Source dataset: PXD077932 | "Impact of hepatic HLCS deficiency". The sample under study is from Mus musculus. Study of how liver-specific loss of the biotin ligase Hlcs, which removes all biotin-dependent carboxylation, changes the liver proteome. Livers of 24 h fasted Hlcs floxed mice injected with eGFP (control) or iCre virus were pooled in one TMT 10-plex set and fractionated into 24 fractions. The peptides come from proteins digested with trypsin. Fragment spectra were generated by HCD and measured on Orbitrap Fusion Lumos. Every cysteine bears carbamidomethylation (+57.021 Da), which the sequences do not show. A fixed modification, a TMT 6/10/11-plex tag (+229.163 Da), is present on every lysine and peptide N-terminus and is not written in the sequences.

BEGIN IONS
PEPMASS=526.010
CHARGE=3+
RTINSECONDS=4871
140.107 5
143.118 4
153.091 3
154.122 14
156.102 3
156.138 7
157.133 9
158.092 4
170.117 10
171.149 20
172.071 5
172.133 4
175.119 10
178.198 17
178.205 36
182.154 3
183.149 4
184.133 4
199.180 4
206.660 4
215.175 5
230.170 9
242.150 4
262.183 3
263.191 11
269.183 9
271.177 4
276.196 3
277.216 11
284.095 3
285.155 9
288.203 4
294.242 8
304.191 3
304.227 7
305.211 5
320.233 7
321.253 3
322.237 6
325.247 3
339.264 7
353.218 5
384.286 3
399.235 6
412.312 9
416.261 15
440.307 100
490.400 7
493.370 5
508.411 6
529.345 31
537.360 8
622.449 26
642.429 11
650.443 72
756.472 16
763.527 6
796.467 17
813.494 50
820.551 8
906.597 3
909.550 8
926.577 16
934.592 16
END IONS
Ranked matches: {"PLPILGNLLQLR": "98%"}
Formula: C71[13C]4H131N18[15N]O17 | Calculated mass: 1575.0075 Da | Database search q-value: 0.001 | Measured neutral mass: 1575.008 Da | Order taken from the database: P1-L2
Peak annotations:
y1: 175.119
y2: 288.203
y3: 416.261
y4: 529.345
y5: 642.429
y6: 756.472
y7: 813.494
y8: 926.577
b2: 440.307
b3: 537.360
b4: 650.443
b5: 763.527
b6: 820.551
b7: 934.592
y1-NH3: 158.092
y2-NH3: 271.177
y3-NH3: 399.235
y7-NH3: 796.467
y8-NH3: 909.550
a2: 412.312
a4: 622.449
a7: 906.597
internal GN: 172.071
internal LQ: 242.150
internal LGN: 285.155
whole tag: 230.170